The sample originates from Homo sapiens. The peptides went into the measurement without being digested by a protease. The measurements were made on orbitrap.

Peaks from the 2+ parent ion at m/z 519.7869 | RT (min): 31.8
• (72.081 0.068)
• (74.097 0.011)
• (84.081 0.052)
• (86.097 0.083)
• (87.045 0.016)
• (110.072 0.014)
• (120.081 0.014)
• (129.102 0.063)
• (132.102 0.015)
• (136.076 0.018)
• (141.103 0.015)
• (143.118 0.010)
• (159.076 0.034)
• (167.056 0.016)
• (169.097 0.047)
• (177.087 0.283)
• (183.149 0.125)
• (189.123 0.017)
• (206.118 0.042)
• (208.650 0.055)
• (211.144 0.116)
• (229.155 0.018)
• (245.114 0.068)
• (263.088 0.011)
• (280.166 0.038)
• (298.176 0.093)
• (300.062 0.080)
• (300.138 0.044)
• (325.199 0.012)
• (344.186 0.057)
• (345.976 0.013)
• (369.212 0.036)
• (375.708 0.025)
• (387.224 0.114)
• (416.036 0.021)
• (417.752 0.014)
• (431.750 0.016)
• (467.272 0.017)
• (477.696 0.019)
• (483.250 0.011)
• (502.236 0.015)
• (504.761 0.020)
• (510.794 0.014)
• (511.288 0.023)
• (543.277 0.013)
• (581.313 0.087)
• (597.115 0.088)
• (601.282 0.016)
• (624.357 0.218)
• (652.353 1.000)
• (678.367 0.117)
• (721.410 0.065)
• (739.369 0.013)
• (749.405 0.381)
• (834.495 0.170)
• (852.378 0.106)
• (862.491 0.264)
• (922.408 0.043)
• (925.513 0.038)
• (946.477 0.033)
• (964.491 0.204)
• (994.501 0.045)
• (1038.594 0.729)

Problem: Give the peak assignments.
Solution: 177.087 y2 +SA | 387.224 y4 +PL | 169.097 b2 +AP | 325.199 b3 +R | 467.272 b5 +AA | 581.313 b7 +GG | 652.353 b8 +A | 749.405 b9 +P | 862.491 b10 +L | 431.750 b10^2 | 159.076 y2-H2O | 369.212 y4-H2O | 141.103 a2 | 624.357 a8 | 721.410 a9 | 834.495 a10 | 183.149 int. PL-CO | 211.144 int. PL | 280.166 int. PLS-H2O | 298.176 int. PLS | 86.097 immonium L/I

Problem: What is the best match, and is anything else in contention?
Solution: APRAAGGAPLSA
Conf.: very strong, 99%

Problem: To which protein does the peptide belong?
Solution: Plexin-D1 (PLXND1, Q9Y4D7), residues 2 to 13.

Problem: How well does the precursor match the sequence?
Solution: The calculated m/z is 519.7882, so the error is -2.4 ppm.